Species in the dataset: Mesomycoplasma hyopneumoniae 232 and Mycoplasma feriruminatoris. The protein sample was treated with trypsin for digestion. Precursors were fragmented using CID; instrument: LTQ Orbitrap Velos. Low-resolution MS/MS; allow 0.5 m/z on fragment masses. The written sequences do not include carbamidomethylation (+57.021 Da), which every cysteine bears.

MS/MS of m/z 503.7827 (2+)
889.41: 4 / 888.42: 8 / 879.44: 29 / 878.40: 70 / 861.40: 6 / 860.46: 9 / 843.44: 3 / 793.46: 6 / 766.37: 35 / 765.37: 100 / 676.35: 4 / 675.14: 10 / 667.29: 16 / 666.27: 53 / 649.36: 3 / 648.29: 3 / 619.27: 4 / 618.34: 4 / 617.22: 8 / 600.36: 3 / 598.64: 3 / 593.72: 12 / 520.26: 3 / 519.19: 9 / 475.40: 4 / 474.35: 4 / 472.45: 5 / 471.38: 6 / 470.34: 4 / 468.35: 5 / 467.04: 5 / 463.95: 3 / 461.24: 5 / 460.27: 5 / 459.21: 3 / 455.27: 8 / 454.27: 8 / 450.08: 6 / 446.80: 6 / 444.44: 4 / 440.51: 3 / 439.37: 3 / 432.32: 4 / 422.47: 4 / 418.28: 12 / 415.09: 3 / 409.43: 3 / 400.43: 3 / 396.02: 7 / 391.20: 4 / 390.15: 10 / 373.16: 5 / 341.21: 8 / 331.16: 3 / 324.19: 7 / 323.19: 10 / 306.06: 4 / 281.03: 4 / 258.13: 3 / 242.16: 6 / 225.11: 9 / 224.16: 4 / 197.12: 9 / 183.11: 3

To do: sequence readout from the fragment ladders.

Precursor neutral mass is 1005.551 Da (m/z 503.7827, charge state 2+).

y-ion ladder, read starting at the C-terminus, from H2O plus a proton (19.018):
y(n) 390.15: +371.13 = a gap, not read here
y(n) 519.19: +129.04 = E
y(n) 666.27: +147.08 = F
y(n) 765.37: +99.10 = V
y(n) 878.40: +113.03 = L/I
How far from the last y ion to MH+? 128.16 = K/Q

b ladder (N-terminus first), start = proton (1.007):
b2 242.16: +241.15 = possibly K/Q + L/I (order not shown)
b3 341.21: +99.05 = V
b5 617.22: +276.01 = possibly E + F, or E + M(+15.99), or L/I + Y (order not shown)
b7 860.46: +243.24 = possibly D + K/Q, or E + N, or G + W, or R + S (order not shown)
MH+ - H2O - last b ion: 128.09 = K/Q

Combined: (K/Q)LVFE[243.24 Da](K/Q). These steps give only the mass of each gap. L is written for L/I.

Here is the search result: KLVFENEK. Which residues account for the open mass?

NE weighs 243.086, for the gap of 243.24.
Its calculated mass is 1005.549 Da, and the precursor gives 1005.551.

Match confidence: 0.99
Labelled peaks:
ion	m/z
y3	390.15
y4	519.19
y5	666.27
y6	765.37
y7	878.40
b2	242.16
b3	341.21
b5	617.22
b7	860.46
y2-H2O	258.13
y3-NH3	373.16
y5-H2O	648.29
b2-H2O	224.16
b2-NH3	225.11
b3-H2O	323.19
b4-H2O	470.34
b5-NH3	600.36
b7-NH3	843.44
a4	460.27
y4+i	520.26
b5+i	618.34
y5+i	667.29
y6+i	766.37
y7+i	879.44